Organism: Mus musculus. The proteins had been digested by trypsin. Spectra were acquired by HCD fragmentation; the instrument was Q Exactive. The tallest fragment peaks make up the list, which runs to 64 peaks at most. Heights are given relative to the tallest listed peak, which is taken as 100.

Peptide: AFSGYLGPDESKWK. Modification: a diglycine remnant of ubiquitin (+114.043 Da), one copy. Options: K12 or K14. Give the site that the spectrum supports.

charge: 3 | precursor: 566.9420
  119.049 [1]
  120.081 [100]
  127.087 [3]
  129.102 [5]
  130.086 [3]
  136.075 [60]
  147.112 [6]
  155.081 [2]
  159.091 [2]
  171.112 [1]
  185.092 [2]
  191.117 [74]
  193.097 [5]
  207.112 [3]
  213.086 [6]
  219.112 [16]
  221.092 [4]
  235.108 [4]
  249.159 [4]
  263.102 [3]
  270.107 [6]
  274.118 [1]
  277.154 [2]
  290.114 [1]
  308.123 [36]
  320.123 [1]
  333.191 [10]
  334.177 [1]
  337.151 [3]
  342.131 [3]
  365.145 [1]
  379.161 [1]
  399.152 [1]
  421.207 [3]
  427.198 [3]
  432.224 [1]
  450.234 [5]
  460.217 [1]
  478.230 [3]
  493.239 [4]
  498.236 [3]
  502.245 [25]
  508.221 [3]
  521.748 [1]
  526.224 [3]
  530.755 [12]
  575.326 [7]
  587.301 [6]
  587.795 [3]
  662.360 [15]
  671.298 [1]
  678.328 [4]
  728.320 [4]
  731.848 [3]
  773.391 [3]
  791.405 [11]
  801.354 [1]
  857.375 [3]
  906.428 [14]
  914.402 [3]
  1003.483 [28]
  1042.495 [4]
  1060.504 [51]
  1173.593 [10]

K12 accounts for y1 at 147.112 and y2 at 333.191, which K14 cannot do. Position of the modification: K12. Written out: AFSGYLGPDESK[GG]WK.

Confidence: 99%
Annotated peaks: 120.081 is imm(F), 127.087 is int GP-CO, 129.102 is y1-H2O, 130.086 is y1-NH3, 136.075 is imm(Y), 147.112 is y1, 155.081 is int GP, 159.091 is imm(W), 171.112 is int LG, 185.092 is int PD-CO, 191.117 is a2, 193.097 is int GY-CO, 207.112 is int FS-CO, 213.086 is int PD, 219.112 is b2, 221.092 is int GY, 235.108 is int FS, 249.159 is int YL-CO, 270.107 is int GPD, 277.154 is int YL, 290.114 is int SGY-H2O, 308.123 is int SGY, 333.191 is y2, 334.177 is int GYL, 342.131 is int PDE, 399.152 is int GPDE, 421.207 is int SGYL, 493.239 is y7-H2O^2+, 498.236 is a5, 502.245 is y7^2+, 508.221 is b5-H2O, 521.748 is y8-H2O^2+, 526.224 is b5, 530.755 is y8^2+, 575.326 is y3, 587.301 is y9^2+, 662.360 is y4, 671.298 is int PDESK[GG], 678.328 is b7-H2O, 731.848 is y12-H2O^2+, 773.391 is y5-H2O, 791.405 is y5, 857.375 is int PDESK[GG]W, 906.428 is y6, 1003.483 is y7, 1042.495 is y8-H2O, 1060.504 is y8, 1173.593 is y9